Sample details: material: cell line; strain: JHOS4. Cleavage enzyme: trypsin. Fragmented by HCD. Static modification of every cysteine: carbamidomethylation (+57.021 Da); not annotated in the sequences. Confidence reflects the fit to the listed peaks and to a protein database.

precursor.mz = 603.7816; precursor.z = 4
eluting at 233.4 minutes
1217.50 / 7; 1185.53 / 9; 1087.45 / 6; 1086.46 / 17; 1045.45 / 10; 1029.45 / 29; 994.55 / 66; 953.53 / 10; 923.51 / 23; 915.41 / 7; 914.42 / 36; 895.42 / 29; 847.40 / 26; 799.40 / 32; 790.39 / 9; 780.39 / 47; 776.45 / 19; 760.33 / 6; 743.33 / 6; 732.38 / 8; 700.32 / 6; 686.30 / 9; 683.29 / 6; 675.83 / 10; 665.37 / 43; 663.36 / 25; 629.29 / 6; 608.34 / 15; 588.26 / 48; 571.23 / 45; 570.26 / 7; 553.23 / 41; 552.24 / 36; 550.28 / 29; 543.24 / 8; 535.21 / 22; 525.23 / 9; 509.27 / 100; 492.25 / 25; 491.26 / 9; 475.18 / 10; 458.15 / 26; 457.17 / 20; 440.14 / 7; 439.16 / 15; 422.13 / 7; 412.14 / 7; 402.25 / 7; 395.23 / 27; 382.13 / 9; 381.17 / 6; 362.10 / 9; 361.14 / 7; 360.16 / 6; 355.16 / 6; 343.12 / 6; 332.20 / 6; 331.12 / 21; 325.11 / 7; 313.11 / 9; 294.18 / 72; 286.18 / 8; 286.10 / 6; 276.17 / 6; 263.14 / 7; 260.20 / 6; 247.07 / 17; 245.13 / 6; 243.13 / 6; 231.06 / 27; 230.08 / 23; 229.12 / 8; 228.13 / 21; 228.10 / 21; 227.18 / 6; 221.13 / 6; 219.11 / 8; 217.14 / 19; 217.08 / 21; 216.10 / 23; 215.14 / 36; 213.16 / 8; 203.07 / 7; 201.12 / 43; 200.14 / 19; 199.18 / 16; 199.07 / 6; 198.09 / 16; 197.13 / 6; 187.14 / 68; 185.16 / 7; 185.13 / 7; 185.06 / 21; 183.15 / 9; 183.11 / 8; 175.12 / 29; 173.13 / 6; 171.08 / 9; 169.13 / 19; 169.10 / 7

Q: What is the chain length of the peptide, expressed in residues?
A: Its length is 22 residues.

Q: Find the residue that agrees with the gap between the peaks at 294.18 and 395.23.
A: Here the gap is 101.05, a match for threonine (T) with its residue mass of 101.05.

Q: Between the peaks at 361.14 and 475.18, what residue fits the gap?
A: Spacing 114.04 -> asparagine (N), residue mass 114.04.

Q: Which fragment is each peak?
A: 294.18 y2 +FK, 395.23 y3 +T, 509.27 y4 +N, 608.34 y5 +V, 665.37 y6 +G, 780.39 y7 +D, 895.42 y8 +D, 675.83 y12²⁺, 732.38 y13²⁺ +I, 847.40 y15²⁺ +DD, 361.14 b4, 475.18 b5 +N, 588.26 b6 +L, 276.17 y2-H2O, 491.26 y4-H2O, 492.25 y4-NH3, 228.10 b3-H2O, 343.12 b4-H2O, 457.17 b5-H2O, 458.15 b5-NH3, 570.26 b6-H2O, 571.23 b6-NH3, 313.11 TDN-H2O internal, 331.12 TDN internal, 360.16 LMD internal, 362.10 MDD internal

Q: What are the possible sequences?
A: GSTDNLMDDIERAVDDGVNTFK [confident, 99%]

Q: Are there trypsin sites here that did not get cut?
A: missed=1; after R12.

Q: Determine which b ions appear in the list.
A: b4, b5 and b6.

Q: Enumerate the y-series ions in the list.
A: y2, y3, y4, y5, y6, y7, y8, y12, y13 and y15.